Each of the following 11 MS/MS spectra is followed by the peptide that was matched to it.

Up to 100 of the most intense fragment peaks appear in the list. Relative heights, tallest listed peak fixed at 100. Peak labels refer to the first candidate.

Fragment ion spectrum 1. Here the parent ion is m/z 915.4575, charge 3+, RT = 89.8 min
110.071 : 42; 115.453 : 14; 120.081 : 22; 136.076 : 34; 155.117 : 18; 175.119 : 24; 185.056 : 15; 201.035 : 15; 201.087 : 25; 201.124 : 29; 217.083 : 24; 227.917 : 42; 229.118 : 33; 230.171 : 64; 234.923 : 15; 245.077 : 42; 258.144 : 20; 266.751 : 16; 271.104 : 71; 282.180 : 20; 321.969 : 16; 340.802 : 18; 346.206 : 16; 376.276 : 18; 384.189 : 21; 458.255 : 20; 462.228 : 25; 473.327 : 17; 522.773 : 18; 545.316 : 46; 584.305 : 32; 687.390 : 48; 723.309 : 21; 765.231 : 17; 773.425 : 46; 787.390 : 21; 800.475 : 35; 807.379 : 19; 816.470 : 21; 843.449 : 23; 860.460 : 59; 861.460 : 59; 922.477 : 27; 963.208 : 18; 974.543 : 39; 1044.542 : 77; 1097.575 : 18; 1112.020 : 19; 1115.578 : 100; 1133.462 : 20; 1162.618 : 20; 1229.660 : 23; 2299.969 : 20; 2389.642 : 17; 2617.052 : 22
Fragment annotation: y2 at 271.104; y3 at 384.189; y5 at 584.305; b4 at 687.390; b5 at 800.475; b7 at 1044.542; b8 at 1115.578; b8-H2O at 1097.575; H immonium at 110.071; cleaved tag at 230.171
Call: [TMT6plex]-LSQELDEAIMAEESGDIVSLIHD selected as M+1 (90%)
Formula: C114[13C]4H192N27[15N]O44S | Calculated monoisotopic mass: 2742.3472 Da | Residues the ladder does not order: L1-E4, D6-E7, I9-V18, S19-L20, H22-D23

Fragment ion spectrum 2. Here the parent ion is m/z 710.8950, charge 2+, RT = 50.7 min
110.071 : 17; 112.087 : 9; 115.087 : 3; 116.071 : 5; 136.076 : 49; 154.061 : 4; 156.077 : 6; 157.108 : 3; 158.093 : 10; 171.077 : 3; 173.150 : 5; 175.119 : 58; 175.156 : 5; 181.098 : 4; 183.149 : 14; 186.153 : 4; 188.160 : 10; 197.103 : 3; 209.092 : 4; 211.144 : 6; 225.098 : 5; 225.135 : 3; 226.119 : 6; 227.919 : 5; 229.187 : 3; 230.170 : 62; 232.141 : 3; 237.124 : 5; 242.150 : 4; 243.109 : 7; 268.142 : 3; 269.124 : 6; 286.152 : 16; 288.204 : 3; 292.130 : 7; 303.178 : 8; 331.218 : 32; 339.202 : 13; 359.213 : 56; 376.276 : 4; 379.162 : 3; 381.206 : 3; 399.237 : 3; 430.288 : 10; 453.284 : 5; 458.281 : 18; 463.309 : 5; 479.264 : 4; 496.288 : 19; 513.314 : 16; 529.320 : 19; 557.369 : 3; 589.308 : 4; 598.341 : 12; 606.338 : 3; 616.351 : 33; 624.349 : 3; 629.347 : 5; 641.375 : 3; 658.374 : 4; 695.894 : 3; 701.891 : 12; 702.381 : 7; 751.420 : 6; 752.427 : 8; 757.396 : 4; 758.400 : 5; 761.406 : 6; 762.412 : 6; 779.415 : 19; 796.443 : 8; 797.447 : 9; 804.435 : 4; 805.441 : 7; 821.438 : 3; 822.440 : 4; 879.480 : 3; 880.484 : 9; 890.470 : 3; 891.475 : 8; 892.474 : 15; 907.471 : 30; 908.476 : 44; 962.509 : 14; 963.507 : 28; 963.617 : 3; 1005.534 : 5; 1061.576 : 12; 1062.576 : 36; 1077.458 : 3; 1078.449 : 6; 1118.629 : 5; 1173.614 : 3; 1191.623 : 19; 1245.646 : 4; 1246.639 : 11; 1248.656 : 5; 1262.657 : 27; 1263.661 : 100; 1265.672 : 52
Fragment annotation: y1 at 175.119; y2 at 303.178; y4 at 513.314; y5 at 641.375; y6 at 804.435; y7 at 891.475; y8 at 962.509; y9 at 1061.576; b1 at 359.213; b2 at 458.281; b3 at 529.320; b4 at 616.351; b5 at 779.415; b6 at 907.471; y1-H2O at 157.108; y1-NH3 at 158.093; y2-NH3 at 286.152; y3-NH3 at 399.237; y4-NH3 at 496.288; y5-NH3 at 624.349; b4-H2O at 598.341; b5-H2O at 761.406; a1 at 331.218; a2 at 430.288; a5 at 751.420; a6 at 879.480; internal QPL at 339.202; internal SYQ at 379.162; R-NH3 immonium at 112.087; Y immonium at 136.076; cleaved tag at 230.170; a5 M+1 at 752.427; b5-H2O M+1 at 762.412; y6 M+1 at 805.441; a6 M+1 at 880.484; y7 M+1 at 892.474; b6 M+1 at 908.476; y8 M+1 at 963.507; y9 M+1 at 1062.576
Call: [TMT6plex]-EVASYQPLQR selected as M+1 (99%)
Formula: C60[13C]4H103N16[15N]O19 | Calculated monoisotopic mass: 1418.7721 Da | Residues the ladder does not order: P7-L8

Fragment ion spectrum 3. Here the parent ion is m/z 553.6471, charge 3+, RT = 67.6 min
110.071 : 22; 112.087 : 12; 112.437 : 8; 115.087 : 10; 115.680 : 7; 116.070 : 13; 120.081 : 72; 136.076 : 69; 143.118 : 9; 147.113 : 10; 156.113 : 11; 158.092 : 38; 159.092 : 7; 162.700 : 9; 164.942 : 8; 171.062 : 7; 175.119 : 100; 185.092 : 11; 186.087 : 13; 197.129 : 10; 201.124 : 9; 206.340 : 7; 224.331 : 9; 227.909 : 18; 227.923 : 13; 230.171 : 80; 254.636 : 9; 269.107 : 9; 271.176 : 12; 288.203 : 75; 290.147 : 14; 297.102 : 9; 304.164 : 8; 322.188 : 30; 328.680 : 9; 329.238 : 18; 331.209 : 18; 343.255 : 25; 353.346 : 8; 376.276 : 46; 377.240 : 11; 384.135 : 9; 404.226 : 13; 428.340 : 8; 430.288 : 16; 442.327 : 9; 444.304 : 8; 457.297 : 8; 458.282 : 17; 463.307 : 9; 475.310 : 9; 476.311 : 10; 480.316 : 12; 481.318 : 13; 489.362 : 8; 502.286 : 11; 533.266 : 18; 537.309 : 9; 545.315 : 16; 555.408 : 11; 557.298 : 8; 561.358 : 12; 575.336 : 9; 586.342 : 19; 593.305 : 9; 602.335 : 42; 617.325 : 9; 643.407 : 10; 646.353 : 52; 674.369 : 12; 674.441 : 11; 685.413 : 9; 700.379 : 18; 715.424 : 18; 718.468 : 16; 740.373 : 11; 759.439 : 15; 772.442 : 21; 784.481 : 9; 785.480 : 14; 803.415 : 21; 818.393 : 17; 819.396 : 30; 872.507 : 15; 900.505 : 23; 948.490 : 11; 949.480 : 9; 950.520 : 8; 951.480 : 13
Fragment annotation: y1 at 175.119; y3 at 404.226; y4 at 533.266; y5 at 646.353; y6 at 759.439; b2 at 430.288; b3 at 545.315; b4 at 602.335; b5 at 715.424; b6 at 772.442; b7 at 900.505; y1-NH3 at 158.092; a7 at 872.507; R-NH3 immonium at 112.087; cleaved tag at 230.171
Call: [TMT6plex]-SIN[Deamidated]GLGQILETQR (98%)
Formula: C68[13C]4H124N19[15N]O24 | Calculated monoisotopic mass: 1657.9202 Da | Residues the ladder does not order: S1-I2, T11-Q12

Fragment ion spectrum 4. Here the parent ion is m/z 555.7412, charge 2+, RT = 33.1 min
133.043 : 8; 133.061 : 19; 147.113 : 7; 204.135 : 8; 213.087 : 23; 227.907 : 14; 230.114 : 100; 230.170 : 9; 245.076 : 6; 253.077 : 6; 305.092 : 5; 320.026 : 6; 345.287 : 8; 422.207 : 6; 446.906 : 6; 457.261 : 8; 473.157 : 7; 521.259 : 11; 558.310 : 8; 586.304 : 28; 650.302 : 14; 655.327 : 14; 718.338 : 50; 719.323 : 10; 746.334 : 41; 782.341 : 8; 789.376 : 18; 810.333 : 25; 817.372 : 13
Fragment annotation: y1 at 133.061; y2 at 230.114; b3 at 521.259; b4 at 650.302; b5 at 810.333; y2-NH3 at 213.087; b3-CH4SO at 457.261; b4-CH4SO at 586.304; b5-CH4SO at 746.334; b6-CH4SO at 817.372; a5 at 782.341; C(cam) immonium at 133.043; cleaved tag at 230.170
Call: [TMT6plex]-M[Oxidation]SGEC[Carbamidomethyl]APN (99%)
Formula: C40[13C]4H72N11[15N]O17S2 | Calculated monoisotopic mass: 1109.4684 Da | Peptide ends: one end was not made by the enzyme | Residues the ladder does not order: M1-G3

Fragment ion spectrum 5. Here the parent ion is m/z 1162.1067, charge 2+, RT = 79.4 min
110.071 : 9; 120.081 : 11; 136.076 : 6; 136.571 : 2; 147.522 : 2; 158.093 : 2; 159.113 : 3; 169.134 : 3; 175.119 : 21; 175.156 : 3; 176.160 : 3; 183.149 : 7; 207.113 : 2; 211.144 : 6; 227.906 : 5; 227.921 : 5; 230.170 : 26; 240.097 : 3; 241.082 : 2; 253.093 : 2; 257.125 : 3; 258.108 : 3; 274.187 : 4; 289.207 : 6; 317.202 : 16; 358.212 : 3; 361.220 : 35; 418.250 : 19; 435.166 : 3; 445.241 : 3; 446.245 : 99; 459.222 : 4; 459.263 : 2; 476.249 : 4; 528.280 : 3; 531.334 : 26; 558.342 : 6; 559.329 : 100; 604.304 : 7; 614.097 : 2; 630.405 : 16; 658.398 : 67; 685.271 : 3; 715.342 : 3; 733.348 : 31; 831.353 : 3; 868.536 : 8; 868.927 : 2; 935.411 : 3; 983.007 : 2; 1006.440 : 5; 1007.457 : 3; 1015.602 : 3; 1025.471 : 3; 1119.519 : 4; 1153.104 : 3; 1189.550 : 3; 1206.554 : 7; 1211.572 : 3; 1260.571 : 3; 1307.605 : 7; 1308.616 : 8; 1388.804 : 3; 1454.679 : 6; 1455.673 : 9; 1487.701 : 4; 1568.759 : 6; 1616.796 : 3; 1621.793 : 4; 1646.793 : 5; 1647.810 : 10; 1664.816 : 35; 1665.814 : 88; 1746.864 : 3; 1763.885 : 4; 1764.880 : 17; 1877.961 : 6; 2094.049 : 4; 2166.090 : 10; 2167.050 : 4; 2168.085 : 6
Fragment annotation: y1 at 175.119; y2 at 274.187; y3 at 361.220; y4 at 476.249; y5 at 604.304; y6 at 733.348; y8 at 935.411; y9 at 1006.440; y10 at 1119.519; y11 at 1206.554; y12 at 1307.605; y13 at 1454.679; y15 at 1664.816; y16 at 1763.885; b1 at 317.202; b2 at 446.245; b3 at 559.329; b4 at 658.398; b6 at 868.536; b7 at 1015.602; y1-NH3 at 158.093; y4-NH3 at 459.222; y6-H2O at 715.342; y7-NH3 at 831.353; y15-H2O at 1646.793; y16-NH3 at 1746.864; a1 at 289.207; a2 at 418.250; a3 at 531.334; a4 at 630.405; p-NH3++ at 1153.104; internal PL-CO at 183.149; internal PL at 211.144; internal EQ-H2O at 240.097; internal EQ at 258.108; internal PLF at 358.212; internal PLFT at 459.263; F immonium at 120.081; cleaved tag at 230.170; y12 M+1 at 1308.616; y13 M+1 at 1455.673; y15-H2O M+1 at 1647.810; y15 M+1 at 1665.814; y16 M+1 at 1764.880
Call: [TMT6plex]-SEIVPLFTSLASDEQDSVR selected as M+1 (99%)
Formula: C98[13C]4H165N24[15N]O36 | Calculated monoisotopic mass: 2321.1954 Da | Residues the ladder does not order: P5-L6, S12-D13

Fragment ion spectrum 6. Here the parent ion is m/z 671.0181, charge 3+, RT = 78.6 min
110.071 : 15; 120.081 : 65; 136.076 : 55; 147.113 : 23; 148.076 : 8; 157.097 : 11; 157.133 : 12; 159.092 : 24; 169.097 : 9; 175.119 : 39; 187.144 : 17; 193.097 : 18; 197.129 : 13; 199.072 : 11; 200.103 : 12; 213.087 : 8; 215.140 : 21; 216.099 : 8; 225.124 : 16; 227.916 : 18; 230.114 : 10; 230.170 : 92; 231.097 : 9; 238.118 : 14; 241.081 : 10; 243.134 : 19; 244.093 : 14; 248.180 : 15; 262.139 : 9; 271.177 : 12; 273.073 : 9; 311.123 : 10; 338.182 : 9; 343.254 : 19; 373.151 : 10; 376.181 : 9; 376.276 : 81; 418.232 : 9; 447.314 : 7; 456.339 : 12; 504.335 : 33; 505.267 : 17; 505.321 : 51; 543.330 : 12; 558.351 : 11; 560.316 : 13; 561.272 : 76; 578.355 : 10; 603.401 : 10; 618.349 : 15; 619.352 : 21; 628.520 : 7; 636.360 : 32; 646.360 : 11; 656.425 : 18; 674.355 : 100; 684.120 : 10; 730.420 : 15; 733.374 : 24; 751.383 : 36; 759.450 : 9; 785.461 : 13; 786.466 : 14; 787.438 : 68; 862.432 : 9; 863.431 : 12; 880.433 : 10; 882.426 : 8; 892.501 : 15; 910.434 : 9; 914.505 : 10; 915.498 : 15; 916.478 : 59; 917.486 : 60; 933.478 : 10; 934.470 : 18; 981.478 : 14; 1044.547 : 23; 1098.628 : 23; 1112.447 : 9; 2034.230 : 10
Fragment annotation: y1 at 376.276; y2 at 505.321; y3 at 636.360; y4 at 751.383; y5 at 880.433; y6 at 981.478; b3 at 561.272; b4 at 674.355; b5 at 787.438; b6 at 916.478; y3-H2O at 618.349; y4-H2O at 733.374; y5-H2O at 862.432; a4 at 646.360; a5 at 759.450; cleaved tag at 230.170; y3-H2O M+1 at 619.352; y5-H2O M+1 at 863.431; b6 M+1 at 917.486
Call: [TMT6plex]-TDDLLELTEDMEK[TMT6plex] selected as M+1 (99%)
Formula: C80[13C]8H146N16[15N]2O32S | Calculated monoisotopic mass: 2009.0280 Da | Residues the ladder does not order: T1-D3

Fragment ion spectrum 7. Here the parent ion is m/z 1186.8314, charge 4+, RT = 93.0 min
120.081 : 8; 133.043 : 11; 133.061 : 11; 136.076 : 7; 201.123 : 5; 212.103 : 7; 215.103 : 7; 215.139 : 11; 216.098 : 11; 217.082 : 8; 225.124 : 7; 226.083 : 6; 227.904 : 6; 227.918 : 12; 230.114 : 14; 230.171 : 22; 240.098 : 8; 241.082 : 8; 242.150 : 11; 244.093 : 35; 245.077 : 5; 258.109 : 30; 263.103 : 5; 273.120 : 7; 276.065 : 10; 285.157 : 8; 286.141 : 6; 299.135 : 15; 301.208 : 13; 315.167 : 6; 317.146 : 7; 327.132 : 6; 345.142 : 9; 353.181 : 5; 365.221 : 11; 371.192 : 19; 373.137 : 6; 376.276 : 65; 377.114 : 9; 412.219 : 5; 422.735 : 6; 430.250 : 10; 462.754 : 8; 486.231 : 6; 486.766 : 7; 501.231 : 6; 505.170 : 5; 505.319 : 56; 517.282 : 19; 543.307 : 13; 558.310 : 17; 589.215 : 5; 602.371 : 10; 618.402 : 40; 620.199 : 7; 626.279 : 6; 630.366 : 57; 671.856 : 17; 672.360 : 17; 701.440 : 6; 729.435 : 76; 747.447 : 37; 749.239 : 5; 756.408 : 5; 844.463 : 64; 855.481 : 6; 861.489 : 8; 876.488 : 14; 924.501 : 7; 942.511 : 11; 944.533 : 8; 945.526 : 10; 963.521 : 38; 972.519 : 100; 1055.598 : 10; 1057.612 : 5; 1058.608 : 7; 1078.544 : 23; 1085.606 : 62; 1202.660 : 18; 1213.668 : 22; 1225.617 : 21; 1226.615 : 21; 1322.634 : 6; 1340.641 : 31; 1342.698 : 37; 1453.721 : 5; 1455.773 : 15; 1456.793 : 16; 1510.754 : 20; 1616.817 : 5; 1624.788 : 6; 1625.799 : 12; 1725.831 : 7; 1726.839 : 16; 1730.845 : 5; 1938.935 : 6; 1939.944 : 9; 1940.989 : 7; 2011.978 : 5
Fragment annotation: y1 at 376.276; y2 at 505.319; y3 at 618.402; y4 at 747.447; y5 at 876.488; y6 at 963.521; y7 at 1078.544; y8 at 1225.617; y9 at 1340.641; y10 at 1453.721; y11 at 1510.754; y12 at 1624.788; y13 at 1725.831; y16 at 1938.935; b1 at 301.208; b2 at 430.250; b3 at 517.282; b4 at 630.366; b5 at 729.435; b6 at 844.463; b7 at 972.519; b8 at 1085.606; b9 at 1213.668; b10 at 1342.698; b13 at 1730.845; y4-H2O++ at 365.221; y9-H2O at 1322.634; a4 at 602.371; a5 at 701.440; a8 at 1057.612; internal SL at 201.123; internal TQ-H2O at 212.103; internal VD at 215.103; internal TL at 215.139; internal SQ at 216.098; internal ES at 217.082; internal TQ at 230.114; internal QE-H2O at 240.098; internal QI at 242.150; internal DQ at 244.093; internal DE at 245.077; internal QE at 258.109; internal DF at 263.103; internal TNG at 273.120; internal C[Carbamidomethyl]D at 276.065; internal NGL at 285.157; internal GLD at 286.141; internal SQT-H2O at 299.135; internal VSQ at 315.167; internal SQT at 317.146; internal DTQ-H2O at 327.132; internal DTQ at 345.142; internal IQE-H2O at 353.181; internal IQE at 371.192; internal QDE at 373.137; internal C[Carbamidomethyl]DT at 377.114; internal C[Carbamidomethyl]DTQ at 505.170; F immonium at 120.081; C(cam) immonium at 133.043; cleaved tag at 230.171; a8 M+1 at 1058.608; y8 M+1 at 1226.615; y12 M+1 at 1625.799; y13 M+1 at 1726.839; y16 M+1 at 1939.944
Call: [TMT6plex]-AESLVDQIQELC[Carbamidomethyl]DTQDEVSQTLAGGVTNGLDFDSEELEK[TMT6plex] selected as M+3 (98%)
Formula: C194[13C]8H324N48[15N]2O78S | Calculated monoisotopic mass: 4740.2853 Da | Residues the ladder does not order: L11-D13, T14-A23, G24-V26

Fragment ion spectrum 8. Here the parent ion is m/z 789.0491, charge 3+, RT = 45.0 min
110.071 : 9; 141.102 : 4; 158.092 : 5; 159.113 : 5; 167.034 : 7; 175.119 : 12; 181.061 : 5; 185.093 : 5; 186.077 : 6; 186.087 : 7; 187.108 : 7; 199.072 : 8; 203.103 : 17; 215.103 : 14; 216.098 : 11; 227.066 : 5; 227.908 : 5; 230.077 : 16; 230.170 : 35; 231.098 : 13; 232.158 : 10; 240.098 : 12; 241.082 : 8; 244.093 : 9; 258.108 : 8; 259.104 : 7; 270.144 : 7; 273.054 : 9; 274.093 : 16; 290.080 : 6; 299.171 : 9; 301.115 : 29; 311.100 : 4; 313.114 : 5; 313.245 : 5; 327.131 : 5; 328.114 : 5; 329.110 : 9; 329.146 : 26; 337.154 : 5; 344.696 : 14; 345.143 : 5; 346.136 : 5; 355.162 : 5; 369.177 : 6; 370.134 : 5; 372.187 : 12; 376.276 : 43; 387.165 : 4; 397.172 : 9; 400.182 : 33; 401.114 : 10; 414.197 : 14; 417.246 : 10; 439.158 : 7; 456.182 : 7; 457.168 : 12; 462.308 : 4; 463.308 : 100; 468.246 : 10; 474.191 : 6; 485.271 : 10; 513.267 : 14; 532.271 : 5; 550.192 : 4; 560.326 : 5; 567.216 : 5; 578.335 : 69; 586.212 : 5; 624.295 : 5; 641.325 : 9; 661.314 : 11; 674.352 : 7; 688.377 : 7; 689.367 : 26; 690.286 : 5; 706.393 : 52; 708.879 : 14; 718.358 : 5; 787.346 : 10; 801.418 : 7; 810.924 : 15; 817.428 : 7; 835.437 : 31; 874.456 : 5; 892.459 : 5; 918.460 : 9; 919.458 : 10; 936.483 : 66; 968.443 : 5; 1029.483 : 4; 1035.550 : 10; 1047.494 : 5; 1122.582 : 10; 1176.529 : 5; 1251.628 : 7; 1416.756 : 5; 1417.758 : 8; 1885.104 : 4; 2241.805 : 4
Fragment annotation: y1 at 376.276; y2 at 463.308; y2++ at 232.158; y3 at 578.335; y4 at 706.393; y5 at 835.437; y6 at 936.483; y7 at 1035.550; y8 at 1122.582; y9 at 1251.628; b2 at 215.103; b3 at 329.146; b4 at 400.182; b5 at 513.267; b6 at 641.325; y3-H2O at 560.326; y4-H2O at 688.377; y4-NH3 at 689.367; y4-H2O++ at 344.696; y5-H2O at 817.428; y6-NH3 at 919.458; b6-NH3 at 624.295; b10-H2O at 968.443; a2 at 187.108; a4 at 372.187; a5 at 485.271; internal NA-CO at 158.092; internal NA at 186.087; internal TE-CO at 203.103; internal QS at 216.098; internal DN at 230.077; internal TE at 231.098; internal QE-H2O at 240.098; internal QD at 244.093; internal QE at 258.108; internal SGN at 259.104; internal NAL at 299.171; internal DNA at 301.115; internal SQE-H2O at 327.131; internal SQE at 345.143; internal SGNS at 346.136; internal QSGN at 387.165; internal DNAL at 414.197; cleaved tag at 230.170
Call: VDNALQSGNSQESVTEQDSK[TMT6plex] (99%)
Formula: C92[13C]4H158N27[15N]O41 | Calculated monoisotopic mass: 2364.1244 Da | Residues the ladder does not order: V1-D2, S7-Q11

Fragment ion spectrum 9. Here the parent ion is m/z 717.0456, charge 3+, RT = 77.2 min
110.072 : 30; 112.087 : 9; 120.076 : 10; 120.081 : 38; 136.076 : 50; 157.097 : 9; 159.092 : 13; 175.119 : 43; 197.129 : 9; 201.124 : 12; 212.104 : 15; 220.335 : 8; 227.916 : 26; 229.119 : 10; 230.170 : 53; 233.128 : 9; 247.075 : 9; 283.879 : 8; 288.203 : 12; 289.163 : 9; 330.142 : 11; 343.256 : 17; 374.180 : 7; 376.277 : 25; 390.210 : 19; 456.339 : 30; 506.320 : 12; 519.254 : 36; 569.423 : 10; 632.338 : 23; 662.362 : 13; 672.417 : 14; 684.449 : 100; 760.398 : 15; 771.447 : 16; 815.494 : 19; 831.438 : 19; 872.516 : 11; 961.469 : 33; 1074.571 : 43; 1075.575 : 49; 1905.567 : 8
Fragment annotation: y1 at 175.119; y2 at 289.163; y3 at 390.210; y4 at 519.254; y5 at 632.338; y6 at 760.398; y7 at 831.438; b1 at 343.256; b2 at 456.339; b3 at 569.423; b4 at 684.449; p++ at 1074.571; R-NH3 immonium at 112.087; cleaved tag at 230.170
Call: [TMT6plex]-LLLDM[Oxidation]GSDINAQIETNR selected as M+1 (99%)
Formula: C87[13C]4H155N24[15N]O32S | Calculated monoisotopic mass: 2147.1095 Da | Residues the ladder does not order: M5-N10

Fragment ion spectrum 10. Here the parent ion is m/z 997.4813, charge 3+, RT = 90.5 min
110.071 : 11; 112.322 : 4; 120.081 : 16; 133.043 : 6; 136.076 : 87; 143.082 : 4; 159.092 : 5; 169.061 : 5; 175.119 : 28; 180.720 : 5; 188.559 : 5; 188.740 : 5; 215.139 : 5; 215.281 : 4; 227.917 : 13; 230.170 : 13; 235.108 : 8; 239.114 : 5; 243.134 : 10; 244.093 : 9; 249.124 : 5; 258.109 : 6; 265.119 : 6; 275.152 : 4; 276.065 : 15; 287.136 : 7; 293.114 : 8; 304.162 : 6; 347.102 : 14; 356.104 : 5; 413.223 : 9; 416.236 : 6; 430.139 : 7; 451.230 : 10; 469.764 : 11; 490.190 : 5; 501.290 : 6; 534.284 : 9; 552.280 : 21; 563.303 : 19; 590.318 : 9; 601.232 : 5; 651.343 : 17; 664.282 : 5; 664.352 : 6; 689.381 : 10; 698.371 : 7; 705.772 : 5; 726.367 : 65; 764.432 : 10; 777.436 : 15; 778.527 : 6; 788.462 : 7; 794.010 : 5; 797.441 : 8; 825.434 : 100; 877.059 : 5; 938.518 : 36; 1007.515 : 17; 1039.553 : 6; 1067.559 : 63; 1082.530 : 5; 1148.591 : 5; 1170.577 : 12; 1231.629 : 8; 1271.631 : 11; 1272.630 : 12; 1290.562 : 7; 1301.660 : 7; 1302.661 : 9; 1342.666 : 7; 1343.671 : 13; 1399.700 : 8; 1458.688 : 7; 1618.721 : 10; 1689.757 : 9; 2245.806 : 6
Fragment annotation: y1 at 175.119; y2 at 304.162; y3 at 451.230; y4 at 552.280; y5 at 651.343; y6 at 764.432; y8 at 1007.515; y9 at 1170.577; y10 at 1271.631; y11 at 1342.666; b2 at 416.236; b3 at 563.303; b4 at 726.367; b5 at 825.434; b6 at 938.518; b7 at 1067.559; b9 at 1301.660; y2-NH3 at 287.136; a4 at 698.371; a5 at 797.441; internal AA at 143.082; internal IE-CO at 215.139; internal YA at 235.108; internal IE at 243.134; internal NE at 244.093; internal TF at 249.124; internal TY at 265.119; internal C[Carbamidomethyl]D at 276.065; internal EY at 293.114; internal AC[Carbamidomethyl]D at 347.102; F immonium at 120.081; C(cam) immonium at 133.043; Y immonium at 136.076; cleaved tag at 230.170; y10 M+1 at 1272.630; b9 M+1 at 1302.661; y11 M+1 at 1343.671
Call: [TMT6plex]-GEFYVIEYAAC[Carbamidomethyl]DATYNEIVTFER selected as M+1 (99%)
Formula: C133[13C]4H198N29[15N]O43S | Calculated monoisotopic mass: 2988.4054 Da | Residues the ladder does not order: G1-E2, Y8-A9, A10-D12, N16-E17

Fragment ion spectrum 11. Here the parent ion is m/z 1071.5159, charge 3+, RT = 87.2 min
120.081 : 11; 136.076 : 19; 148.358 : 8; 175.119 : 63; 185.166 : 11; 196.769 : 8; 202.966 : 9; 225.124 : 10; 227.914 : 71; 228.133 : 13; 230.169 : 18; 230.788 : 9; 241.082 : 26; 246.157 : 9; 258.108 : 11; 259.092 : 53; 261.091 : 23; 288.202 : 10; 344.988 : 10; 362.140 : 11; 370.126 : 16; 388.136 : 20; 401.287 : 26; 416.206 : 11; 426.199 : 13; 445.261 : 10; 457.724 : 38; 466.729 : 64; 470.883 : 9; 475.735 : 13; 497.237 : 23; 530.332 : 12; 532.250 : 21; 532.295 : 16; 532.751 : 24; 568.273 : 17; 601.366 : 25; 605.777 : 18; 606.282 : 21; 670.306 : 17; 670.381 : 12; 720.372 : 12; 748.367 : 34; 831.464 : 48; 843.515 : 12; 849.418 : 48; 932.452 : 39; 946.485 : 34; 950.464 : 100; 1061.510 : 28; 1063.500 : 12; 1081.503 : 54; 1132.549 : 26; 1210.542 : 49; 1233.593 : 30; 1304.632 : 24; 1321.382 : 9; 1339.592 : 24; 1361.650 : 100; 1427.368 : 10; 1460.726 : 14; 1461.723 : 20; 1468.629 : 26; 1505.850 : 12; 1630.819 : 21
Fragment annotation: y1 at 175.119; y2 at 288.202; y3 at 401.287; y4 at 530.332; y5 at 601.366; y7 at 831.464; y8 at 946.485; y9 at 1061.510; y10 at 1132.549; y11 at 1233.593; y12 at 1304.632; y13 at 1361.650; y14 at 1460.726; y16 at 1630.819; b2 at 445.261; b3 at 532.295; b5 at 748.367; b6 at 849.418; b7 at 950.464; b8 at 1081.503; b9 at 1210.542; b10 at 1339.592; b11 at 1468.629; b7-H2O at 932.452; b8-H2O at 1063.500; a5 at 720.372; internal VGA at 228.133; internal EE-H2O at 241.082; internal EE at 259.092; internal ME at 261.091; internal TME at 362.140; internal EEE-H2O at 370.126; internal EEE at 388.136; cleaved tag at 230.169; y14 M+1 at 1461.723
Call: [TMT6plex]-NTSSETTMEEELGLVGATADDTEAELIR selected as M+1 (99%)
Formula: C129[13C]4H220N33[15N]O55S | Calculated monoisotopic mass: 3210.5289 Da | Residues the ladder does not order: N1-T2, S4-E5, G13-L14, T22-E23

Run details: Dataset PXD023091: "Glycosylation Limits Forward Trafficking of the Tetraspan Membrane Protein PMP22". In terms of species, the sample is from Homo sapiens. Recorded for this sample: strain: HEK293; material: cell lysate; treatment: anti-myc co-immunoprecipitation (PMP22 bait); extract: anti-myc immunoprecipitate; method: TMT 6-plex, MudPIT LC-MS/MS. Protease: trypsin. Fragmentation = HCD.